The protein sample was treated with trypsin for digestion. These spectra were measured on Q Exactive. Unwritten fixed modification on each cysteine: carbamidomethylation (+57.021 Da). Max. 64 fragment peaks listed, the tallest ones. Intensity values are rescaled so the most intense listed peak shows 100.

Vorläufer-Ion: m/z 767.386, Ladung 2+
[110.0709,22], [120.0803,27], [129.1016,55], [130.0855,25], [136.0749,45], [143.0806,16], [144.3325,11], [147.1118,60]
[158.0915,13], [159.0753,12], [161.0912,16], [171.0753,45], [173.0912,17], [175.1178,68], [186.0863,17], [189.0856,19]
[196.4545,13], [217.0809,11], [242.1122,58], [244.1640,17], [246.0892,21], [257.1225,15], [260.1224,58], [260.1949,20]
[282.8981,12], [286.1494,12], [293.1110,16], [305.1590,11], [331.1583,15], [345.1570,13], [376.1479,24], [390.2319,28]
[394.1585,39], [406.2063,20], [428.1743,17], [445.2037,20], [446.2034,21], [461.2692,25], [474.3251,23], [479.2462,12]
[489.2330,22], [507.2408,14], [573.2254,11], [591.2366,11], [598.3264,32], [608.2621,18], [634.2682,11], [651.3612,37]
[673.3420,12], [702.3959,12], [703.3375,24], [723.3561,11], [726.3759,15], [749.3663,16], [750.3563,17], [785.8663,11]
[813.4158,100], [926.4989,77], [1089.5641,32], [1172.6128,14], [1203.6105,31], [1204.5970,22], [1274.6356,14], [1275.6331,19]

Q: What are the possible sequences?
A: TSAANYISQHASGVK
Est. probability: 0.99

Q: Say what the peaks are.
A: immonium H 110.0709; y1-H2O 129.1016; y1-NH3 130.0855; immonium Y 136.0749; internal AA 143.0806; y1 147.1118; internal AN-CO 158.0915; internal SA 159.0753; a2 161.0912; b2-H2O 171.0753; internal AN 186.0863; b2 189.0856; b3-H2O 242.1122; internal AAN 257.1225; b3 260.1224; b4 331.1583; y4 390.2319; b5-NH3 428.1743; b5 445.2037; y5 461.2692; b6-NH3 591.2366; y6 598.3264; b6 608.2621; y13^2 673.3420; b7-H2O 703.3375; y8 813.4158; y9 926.4989; y10 1089.5641; y11 1203.6105; y12 1274.6356; y12 iso1 1275.6331

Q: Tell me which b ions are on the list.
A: b2, b3, b4, b5 and b6.

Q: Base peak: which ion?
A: Peak m/z 813.4158 -> y8: the last 8 residues (SQHASGVK), charge 1+.